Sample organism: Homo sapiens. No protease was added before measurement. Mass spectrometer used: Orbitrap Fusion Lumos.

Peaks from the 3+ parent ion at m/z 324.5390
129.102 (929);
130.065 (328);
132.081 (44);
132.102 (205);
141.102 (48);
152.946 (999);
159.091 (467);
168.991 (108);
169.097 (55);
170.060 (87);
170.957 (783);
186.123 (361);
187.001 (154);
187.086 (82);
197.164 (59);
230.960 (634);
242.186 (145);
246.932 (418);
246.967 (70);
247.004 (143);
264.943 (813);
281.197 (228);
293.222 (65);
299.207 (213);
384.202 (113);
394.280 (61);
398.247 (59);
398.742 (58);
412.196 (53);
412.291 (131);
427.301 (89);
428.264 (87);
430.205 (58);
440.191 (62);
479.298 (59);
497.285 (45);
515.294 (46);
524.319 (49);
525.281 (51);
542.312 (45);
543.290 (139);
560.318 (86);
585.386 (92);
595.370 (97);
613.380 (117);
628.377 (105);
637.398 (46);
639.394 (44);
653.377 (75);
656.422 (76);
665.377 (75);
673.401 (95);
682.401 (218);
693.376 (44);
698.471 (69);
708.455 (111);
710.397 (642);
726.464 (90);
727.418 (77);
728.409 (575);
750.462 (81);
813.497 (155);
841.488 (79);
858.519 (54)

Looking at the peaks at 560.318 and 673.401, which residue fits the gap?
A gap of 113.083 fits leucine or isoleucine (L/I), residue mass 113.084.

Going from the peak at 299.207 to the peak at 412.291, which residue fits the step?
A residue mass of 113.084, that of leucine or isoleucine (L/I), matches the observed gap of 113.084.

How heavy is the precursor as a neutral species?
First m/z − 1.00728, then × 3: 970.595 Da.

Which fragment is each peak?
[(132.102, "y(1)"), (560.318, "y(4)"), (673.401, "y(5)"), (858.519, "y(7)"), (299.207, "b(3)"), (412.291, "b(4)"), (726.464, "b(6)"), (543.290, "y(4)-NH3"), (841.488, "y(7)-NH3"), (281.197, "b(3)-H2O"), (141.102, "b(3)-H2O^2"), (394.280, "b(4)-H2O"), (708.455, "b(6)-H2O"), (698.471, "a(6)"), (159.091, "imm W")]

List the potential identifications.
LGKLKWNL - 0.99

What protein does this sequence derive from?
G1/S-specific cyclin-D2 (CCND2, P30279), residues 144 to 151.

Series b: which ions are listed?
b3, b4 and b6.